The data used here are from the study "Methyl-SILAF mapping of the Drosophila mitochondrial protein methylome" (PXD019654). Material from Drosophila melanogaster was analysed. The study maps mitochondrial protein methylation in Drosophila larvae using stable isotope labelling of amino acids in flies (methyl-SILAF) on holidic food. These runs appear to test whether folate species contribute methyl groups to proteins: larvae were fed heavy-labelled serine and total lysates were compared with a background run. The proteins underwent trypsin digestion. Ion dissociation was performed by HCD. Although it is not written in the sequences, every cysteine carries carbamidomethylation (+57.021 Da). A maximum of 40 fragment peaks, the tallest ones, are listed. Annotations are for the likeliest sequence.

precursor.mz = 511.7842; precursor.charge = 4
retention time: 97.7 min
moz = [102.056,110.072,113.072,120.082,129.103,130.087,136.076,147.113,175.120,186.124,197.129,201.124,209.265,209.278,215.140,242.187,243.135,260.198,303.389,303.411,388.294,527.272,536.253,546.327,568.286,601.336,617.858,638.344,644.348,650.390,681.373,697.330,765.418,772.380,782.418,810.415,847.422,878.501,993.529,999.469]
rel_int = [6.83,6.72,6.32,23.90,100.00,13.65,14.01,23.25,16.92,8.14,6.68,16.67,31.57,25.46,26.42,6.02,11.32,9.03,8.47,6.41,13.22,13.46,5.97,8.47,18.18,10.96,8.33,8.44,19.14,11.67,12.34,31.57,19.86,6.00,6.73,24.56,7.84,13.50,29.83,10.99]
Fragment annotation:
  147.113 y1 +K
  260.198 y2 +L
  388.294 y3 +K
  650.390 y5 +FD
  765.418 y6 +D
  878.501 y7 +L
  993.529 y8 +D
  617.858 y10++ +LK
  601.336 y16+++
  644.348 y17+++ +E
  243.135 b2 +IE
  681.373 b7
  810.415 b8 +E
  129.103 y1-H2O
  130.087 y1-NH3
  242.187 y2-H2O
  215.140 a2
  782.418 a8
  102.056 E immonium
  120.082 F immonium
What it could be:
#1 IEGRPGAELKDLDFDKLK - 99%
PTMs: none | Chemical formula: C91H150N24O29 | Theoretical neutral mass: 2043.1001 Da | Precursor error: +3.7 ppm | Neutral mass: 2043.108 Da